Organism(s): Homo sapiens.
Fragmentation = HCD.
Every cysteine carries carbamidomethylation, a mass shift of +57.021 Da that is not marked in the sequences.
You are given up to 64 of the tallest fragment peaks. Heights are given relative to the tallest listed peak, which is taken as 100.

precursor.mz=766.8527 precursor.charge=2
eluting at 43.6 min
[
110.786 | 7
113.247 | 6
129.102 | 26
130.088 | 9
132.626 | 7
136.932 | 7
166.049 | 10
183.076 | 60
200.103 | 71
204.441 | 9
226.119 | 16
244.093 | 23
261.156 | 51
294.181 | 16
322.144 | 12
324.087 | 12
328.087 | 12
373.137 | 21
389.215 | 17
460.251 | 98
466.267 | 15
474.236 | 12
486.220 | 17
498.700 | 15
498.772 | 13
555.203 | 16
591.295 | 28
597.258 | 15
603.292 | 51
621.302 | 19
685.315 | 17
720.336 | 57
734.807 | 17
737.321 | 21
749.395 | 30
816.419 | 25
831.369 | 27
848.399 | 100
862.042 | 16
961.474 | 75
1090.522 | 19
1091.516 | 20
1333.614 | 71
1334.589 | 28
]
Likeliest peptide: AQNEEIQEMAQNK
Certainty: 99%
Modified residues: none
Theoretical neutral mass: 1531.6937 Da
Matched peaks:
mz,ion
261.156,y2
389.215,y3
460.251,y4
591.295,y5
720.336,y6
848.399,y7
961.474,y8
1090.522,y9
1333.614,y11
200.103,b2
685.315,b6
129.102,y1-H2O
130.088,y1-NH3
831.369,y7-NH3
183.076,b2-NH3
555.203,b5-NH3
244.093,internal NE
373.137,internal NEE
486.220,internal NEEI
1091.516,y9 M+1